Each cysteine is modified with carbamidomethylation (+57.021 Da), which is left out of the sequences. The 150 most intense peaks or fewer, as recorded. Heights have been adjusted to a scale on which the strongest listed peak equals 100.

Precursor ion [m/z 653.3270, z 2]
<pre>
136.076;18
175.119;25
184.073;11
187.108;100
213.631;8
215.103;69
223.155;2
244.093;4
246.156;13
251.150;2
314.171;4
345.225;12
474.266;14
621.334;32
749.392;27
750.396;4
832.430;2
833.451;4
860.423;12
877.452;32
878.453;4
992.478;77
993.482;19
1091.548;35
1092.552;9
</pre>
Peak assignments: y1 = 175.119, a2 = 187.108, b2 = 215.103, internal-DGA = 244.093, b3 = 314.171, y5 = 749.392, y5 isotope = 750.396, y7-17 = 860.423, y7 = 877.452, y7 isotope = 878.453, y8 = 992.478, y8 isotope = 993.482, y9 = 1091.548, y9 isotope = 1092.552
Proposed sequence: VDVDGATRWMR
Probability correct: 0.70
Precursor neutral mass: 1304.639 Da

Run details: Digestion was done with trypsin. Instrument | Q Exactive.